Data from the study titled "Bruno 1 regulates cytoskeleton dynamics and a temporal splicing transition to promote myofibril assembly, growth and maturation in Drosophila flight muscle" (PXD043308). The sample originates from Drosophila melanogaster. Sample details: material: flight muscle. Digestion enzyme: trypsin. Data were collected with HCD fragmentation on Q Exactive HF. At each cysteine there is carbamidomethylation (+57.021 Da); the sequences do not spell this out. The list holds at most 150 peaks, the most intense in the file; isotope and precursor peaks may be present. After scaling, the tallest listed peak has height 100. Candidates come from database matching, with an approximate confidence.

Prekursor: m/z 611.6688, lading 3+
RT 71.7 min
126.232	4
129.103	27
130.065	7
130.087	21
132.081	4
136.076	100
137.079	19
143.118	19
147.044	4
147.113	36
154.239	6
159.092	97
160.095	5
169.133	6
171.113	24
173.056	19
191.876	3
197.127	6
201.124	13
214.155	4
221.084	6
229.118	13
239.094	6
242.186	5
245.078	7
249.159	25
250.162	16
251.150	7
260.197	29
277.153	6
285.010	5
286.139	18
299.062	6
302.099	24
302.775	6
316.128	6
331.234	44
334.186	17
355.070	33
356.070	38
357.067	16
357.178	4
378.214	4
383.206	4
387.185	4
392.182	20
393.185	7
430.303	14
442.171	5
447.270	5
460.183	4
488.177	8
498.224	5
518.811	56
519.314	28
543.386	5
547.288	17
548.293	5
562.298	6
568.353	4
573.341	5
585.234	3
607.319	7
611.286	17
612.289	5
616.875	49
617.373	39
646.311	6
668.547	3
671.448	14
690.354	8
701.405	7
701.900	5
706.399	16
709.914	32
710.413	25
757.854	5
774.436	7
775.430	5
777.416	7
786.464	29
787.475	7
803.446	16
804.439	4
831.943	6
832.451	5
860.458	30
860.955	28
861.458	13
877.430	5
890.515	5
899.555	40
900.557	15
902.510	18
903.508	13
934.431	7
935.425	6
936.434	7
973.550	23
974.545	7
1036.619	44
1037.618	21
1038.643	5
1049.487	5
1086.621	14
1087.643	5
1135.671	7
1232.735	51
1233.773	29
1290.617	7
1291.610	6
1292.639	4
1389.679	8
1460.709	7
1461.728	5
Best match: IGDEWPVHLDQLVALK - 0.99
Modified residues: none
Elemental formula: C85H133N21O24
Monoisotopic mass: 1831.9832 Da
Mass error: +0.7 ppm
Matched intensity: 62%
Taxon: Drosophila melanogaster
Precursor neutral mass: 1831.985 Da
Peak assignments: Imm-W 159.092, y9²⁺ 518.811, y11 1232.735, y11²⁺ 616.875, y3 331.234, y9 1036.619, y8 899.555, y11²⁺ M+1 617.373, y1 147.113, y12²⁺ 709.914, y15²⁺ 860.458, y7 786.464, y2 260.197, y9²⁺ M+1 519.314, y15²⁺ M+1 860.955, y1-H2O 129.103, y12²⁺ M+1 710.413, internal-GDE 302.099, b2 171.113, y1-NH3 130.087, y9 M+1 1037.618, internal-GD 173.056, a2 143.118, b3 286.139, internal-PVH 334.186, y8 M+1 900.557, y4 430.303, y6 671.448, internal-LD-CO 201.124, internal-LD 229.118, y15²⁺ M+2 861.458, internal-GDEW 488.177, internal-PVHLDQ 690.354, b11 1290.617, y13²⁺ 774.436, y12-NH3²⁺ 701.405, y10 1135.671, internal-HL 251.150, internal-DE 245.078, b8 934.431, internal-EW 316.128, y14²⁺ 831.943, internal-PV-CO 169.133, b11 M+1 1291.610, internal-PVHLD 562.298, internal-PV 197.127, y12-NH3²⁺ M+1 701.900, Imm-W M+1 160.095, y5 543.386, y14²⁺ M+1 832.451, internal-PVHL 447.270, y2-H2O 242.186, internal-WPV 383.206, internal-LDQ 357.178, y10²⁺ 568.353